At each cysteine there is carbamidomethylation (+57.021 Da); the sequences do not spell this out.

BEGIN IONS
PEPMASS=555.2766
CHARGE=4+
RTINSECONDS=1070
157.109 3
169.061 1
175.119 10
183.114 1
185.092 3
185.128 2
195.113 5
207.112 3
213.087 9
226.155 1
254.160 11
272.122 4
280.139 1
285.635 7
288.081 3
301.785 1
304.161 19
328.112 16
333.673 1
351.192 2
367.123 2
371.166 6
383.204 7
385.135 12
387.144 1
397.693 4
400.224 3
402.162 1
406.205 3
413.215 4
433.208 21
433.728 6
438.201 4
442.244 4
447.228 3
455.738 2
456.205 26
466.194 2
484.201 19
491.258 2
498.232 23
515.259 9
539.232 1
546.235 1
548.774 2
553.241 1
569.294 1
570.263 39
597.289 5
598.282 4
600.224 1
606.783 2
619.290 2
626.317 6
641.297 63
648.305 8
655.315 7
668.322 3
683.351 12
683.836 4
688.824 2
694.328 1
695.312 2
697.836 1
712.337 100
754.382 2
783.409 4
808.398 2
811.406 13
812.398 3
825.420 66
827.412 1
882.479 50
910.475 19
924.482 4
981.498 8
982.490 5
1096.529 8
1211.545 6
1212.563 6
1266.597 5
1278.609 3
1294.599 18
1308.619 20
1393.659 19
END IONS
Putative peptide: RPEDKGQVPDDGVIAAHEER
Confidence: secure, 99%
Modified residues: none
Calculated mass: 2217.0774 Da
Explained intensity: 83%
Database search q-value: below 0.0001
From protein: NADP-dependent oxidoreductase domain-containing protein (SMACR_03307, A0A8S9A1J7)
Protein positions: 405-424
Organism: Sordaria macrospora
Order not shown by the fragments: R1-P2
Peak labels: 157.11 y1-H2O, 175.12 y1, 185.09 int(PD-CO), 185.13 int(IA), 213.09 int(PD), 254.16 b2, 272.12 int(DGV), 280.14 int(AAH), 285.64 y4^2, 288.08 int(DDG), 304.16 y2, 328.11 int(PDD), 383.20 b3, 385.14 int(PDDG), 397.69 b7-NH3^2, 406.21 b7^2, 413.22 y7^2, 433.21 y3, 447.23 b8-NH3^2, 455.74 b8^2, 484.20 int(PDDGV), 491.26 y9^2, 498.23 b4, 548.77 y10^2, 553.24 y4-NH3, 570.26 y4, 597.29 y11-H2O^2, 619.29 b11^2, 626.32 b5, 641.30 y5, 683.35 b6, 688.82 b13-NH3^2, 694.33 y6-H2O, 695.31 y6-NH3, 712.34 y6, 783.41 a7, 808.40 y7-NH3, 811.41 b7, 825.42 y7, 882.48 a8, 910.48 b8, 924.48 y8, 981.50 y9, 1096.53 y10, 1211.55 y11, 1266.60 a12, 1294.60 b12, 1308.62 y12, 1393.66 b13

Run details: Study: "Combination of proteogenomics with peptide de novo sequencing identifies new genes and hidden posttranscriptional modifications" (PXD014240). Derived from Sordaria macrospora. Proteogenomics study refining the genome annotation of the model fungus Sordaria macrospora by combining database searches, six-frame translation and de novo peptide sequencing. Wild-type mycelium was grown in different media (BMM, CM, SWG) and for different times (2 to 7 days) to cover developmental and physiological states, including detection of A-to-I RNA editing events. Experimental condition: strain: R19027 (wild type); genotype: wild type; genome: PRJNA391581; material: mycelium; time: 7 days; medium: BMM liquid medium; method: trypsin digestion, pH 8. Digestion of the proteins employed trypsin.